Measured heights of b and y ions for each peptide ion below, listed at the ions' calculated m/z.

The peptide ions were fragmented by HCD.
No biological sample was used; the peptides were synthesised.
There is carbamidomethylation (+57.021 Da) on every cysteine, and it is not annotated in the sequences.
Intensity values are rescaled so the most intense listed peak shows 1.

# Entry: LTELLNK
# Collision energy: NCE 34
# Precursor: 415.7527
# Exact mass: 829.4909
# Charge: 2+
peak_mz	rel. int.	annotation
147.113	1.00	y1
215.139	0.40	b2
244.166	0.25	y4++
261.156	0.91	y2
344.182	0.26	b3
374.240	0.47	y3
487.324	0.22	y4
616.366	0.12	y5
717.414	0.25	y6
$$$$

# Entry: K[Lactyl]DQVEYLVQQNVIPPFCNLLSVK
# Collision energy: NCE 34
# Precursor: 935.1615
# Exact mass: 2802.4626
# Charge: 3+
peak_mz	rel. int.	annotation
147.113	0.70	y1
316.150	0.49	b2
444.209	0.70	b3
543.277	0.42	b4
835.383	0.46	b6
948.467	1.00	b7
1047.536	0.58	b8
$$$$

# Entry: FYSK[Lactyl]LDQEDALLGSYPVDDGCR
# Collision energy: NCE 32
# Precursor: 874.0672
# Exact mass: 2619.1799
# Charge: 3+
peak_mz	rel. int.	annotation
175.119	1.00	y1
311.139	0.14	b2
335.150	0.02	y2
392.171	0.11	y3
398.171	0.04	b3
413.703	0.05	b6++
534.724	0.02	y9++
598.287	0.09	b4
599.767	0.09	b9++
619.777	0.10	y11++
635.285	0.24	b10++
676.319	0.06	y12++
691.827	0.05	b11++
711.371	0.43	b5
748.369	0.06	b12++
818.346	0.25	y7
826.398	0.05	b6
954.457	0.08	b7
981.409	0.05	y8
1083.499	0.17	b8
1112.015	0.17	y19++
1125.463	0.12	y10
1198.526	0.19	b9
1237.063	0.01	y21++
1238.547	0.13	y11
1269.563	0.31	b10
1351.631	0.03	y12
1382.647	0.09	b11
1495.731	0.03	b12
$$$$

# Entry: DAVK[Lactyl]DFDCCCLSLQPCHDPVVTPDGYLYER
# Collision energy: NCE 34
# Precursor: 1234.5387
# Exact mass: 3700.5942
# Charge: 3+
peak_mz	rel. int.	annotation
175.119	0.48	y1
187.071	0.38	b2
286.140	0.16	b3
467.225	0.11	y3
486.256	0.13	b4
601.283	0.14	b5
748.351	0.09	b6
800.394	1.00	y6
830.902	0.10	y14++
915.421	0.09	y7
1012.473	0.63	y8
1113.521	0.48	y9
1212.589	0.32	y10
1295.047	0.11	b21++
1408.711	0.83	y12
1451.611	0.31	b24++
1523.738	0.19	y13
$$$$

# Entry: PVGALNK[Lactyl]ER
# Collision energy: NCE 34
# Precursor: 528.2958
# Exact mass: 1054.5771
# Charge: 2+
peak_mz	rel. int.	annotation
175.119	0.54	y1
197.128	0.18	b2
254.150	0.08	b3
304.162	0.04	y2
309.664	0.02	y4++
325.187	0.06	b4
438.271	0.02	b5
504.278	0.02	y3
618.321	0.63	y4
731.405	0.15	y5
802.442	0.07	y6
859.463	1.00	y7
958.532	0.32	y8
$$$$

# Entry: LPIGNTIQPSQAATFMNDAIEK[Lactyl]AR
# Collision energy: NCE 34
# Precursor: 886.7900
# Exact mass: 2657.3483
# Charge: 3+
peak_mz	rel. int.	annotation
175.119	0.30	y1
211.144	0.11	b2
246.156	0.22	y2
324.228	0.03	b3
381.250	0.04	b4
446.272	0.31	y3
495.293	0.06	b5
575.315	0.54	y4
596.340	0.19	b6
688.399	0.34	y5
709.424	0.25	b7
759.436	0.62	y6
837.483	1.00	b8
874.463	0.37	y7
988.506	0.87	y8
1021.568	0.10	b10
1119.546	0.77	y9
1149.626	0.12	b11
1220.663	0.05	b12
1266.615	0.46	y10
1291.700	0.04	b13
1367.662	0.39	y11
1438.699	0.18	y12
1509.737	0.10	y13
1637.795	0.03	y14
$$$$

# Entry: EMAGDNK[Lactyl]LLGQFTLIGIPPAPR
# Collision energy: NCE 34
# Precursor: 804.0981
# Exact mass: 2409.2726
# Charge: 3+
peak_mz	rel. int.	annotation
175.119	0.18	y1
261.090	0.04	b2
269.161	0.26	y5++
272.172	0.06	y2
343.209	0.02	y3
440.262	0.14	y4
537.314	1.00	y5
650.398	0.13	y6
707.420	0.70	y7
818.335	0.09	b7
820.504	0.37	y8
931.419	0.11	b8
933.588	0.14	y9
1034.636	0.09	y10
1044.503	0.10	b9
1101.525	0.03	b10
1181.704	0.05	y11
1229.583	0.06	b11
$$$$

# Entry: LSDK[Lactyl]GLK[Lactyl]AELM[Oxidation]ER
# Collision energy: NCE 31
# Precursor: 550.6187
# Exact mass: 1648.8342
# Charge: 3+
peak_mz	rel. int.	annotation
175.119	0.44	y1
201.123	0.21	b2
258.637	0.02	b4++
282.644	0.03	y4++
304.162	0.28	y2
316.150	0.08	b3
443.748	0.09	b7++
451.197	0.32	y3
479.266	0.11	b8++
482.742	0.06	y7++
516.266	0.23	b4
539.284	0.05	y8++
543.787	0.04	b9++
564.281	0.60	y4
567.795	0.03	y9++
573.288	0.40	b5
600.330	0.01	b10++
667.853	0.10	y10++
686.372	0.43	b6
693.324	0.56	y5
764.361	1.00	y6
886.488	0.05	b7
957.525	0.10	b8
964.477	0.09	y7
1086.568	0.05	b9
1134.582	0.05	y9
$$$$

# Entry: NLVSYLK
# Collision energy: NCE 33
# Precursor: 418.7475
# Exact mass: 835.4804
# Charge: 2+
peak_mz	rel. int.	annotation
147.113	0.67	y1
228.134	0.23	b2
260.197	0.69	y2
327.203	0.06	b3
423.260	0.36	y3
510.292	1.00	y4
609.361	0.79	y5
722.445	0.09	y6
$$$$